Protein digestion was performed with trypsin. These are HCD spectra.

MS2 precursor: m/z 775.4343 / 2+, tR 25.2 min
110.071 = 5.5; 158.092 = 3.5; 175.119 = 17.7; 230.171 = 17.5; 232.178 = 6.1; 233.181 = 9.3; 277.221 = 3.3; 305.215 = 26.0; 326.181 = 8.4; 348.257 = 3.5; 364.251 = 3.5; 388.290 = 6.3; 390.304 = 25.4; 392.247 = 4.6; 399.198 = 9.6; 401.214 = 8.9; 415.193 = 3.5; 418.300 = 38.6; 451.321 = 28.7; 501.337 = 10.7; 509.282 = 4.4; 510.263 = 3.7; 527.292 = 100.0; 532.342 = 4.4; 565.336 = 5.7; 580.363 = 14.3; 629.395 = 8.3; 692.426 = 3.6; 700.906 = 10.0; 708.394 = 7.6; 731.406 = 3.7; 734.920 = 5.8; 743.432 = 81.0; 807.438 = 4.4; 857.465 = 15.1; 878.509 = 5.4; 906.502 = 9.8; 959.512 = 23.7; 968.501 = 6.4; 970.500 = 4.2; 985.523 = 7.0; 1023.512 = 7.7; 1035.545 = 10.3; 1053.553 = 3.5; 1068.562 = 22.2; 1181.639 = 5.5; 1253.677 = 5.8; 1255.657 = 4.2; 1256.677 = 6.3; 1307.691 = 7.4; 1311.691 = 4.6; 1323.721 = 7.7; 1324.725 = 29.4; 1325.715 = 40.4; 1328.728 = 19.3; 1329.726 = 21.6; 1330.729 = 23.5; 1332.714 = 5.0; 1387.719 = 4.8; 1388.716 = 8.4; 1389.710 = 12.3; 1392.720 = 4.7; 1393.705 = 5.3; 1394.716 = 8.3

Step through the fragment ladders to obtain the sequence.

Neutral precursor mass: 1548.854 Da, from m/z 775.4343 at charge 2+.

Stepping through the y ions from the C-terminus, beginning from water plus a proton (19.018):
y1 451.321: +432.303 = K(+304.21)
y2 580.363: +129.042 = E
y3 743.432: +163.069 = Y
y4 857.465: +114.033 = N
y5 985.523: +128.058 = Q
Last y -> MH+ (whole peptide): 564.34 = a gap that may be L/I + M(+15.99), or P + Y, after taking off the terminal +304.21 (this step gives no order)

Reading the b ions from the N-terminus, with a proton (1.007) as the start:
b1 418.300: +417.293 = L/I with the terminal +304.21
b2 565.336: +147.036 = M(+15.99)
b4 807.438: +242.102 = a gap that may be N + Q (this step gives no order)
b5 970.500: +163.062 = Y
Delta mass, final b ion to full peptide (MH+ minus water): 561.35 = a gap that may be E + K(+304.21) (this step gives no order)

The peptide assignment is [+304.2071]-LM[+15.9949]QNYEK[+304.2071], for which the calculated mass is 1548.847 Da. Note that the steps do not separate L from I.

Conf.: almost certain, 99%
Annotation: 743.432 -> y3, 418.300 -> b1, 451.321 -> y1, 305.215 -> cleaved tag, 390.304 -> a1, 1068.562 -> y6-CH4SO, 857.465 -> y4, 580.363 -> y2, 501.337 -> b2-CH4SO, 1035.545 -> b6-CH4SO, 906.502 -> b5-CH4SO, 629.395 -> b3-CH4SO, 985.523 -> y5, 968.501 -> y5-NH3, 565.336 -> b2, 807.438 -> b4, 970.500 -> b5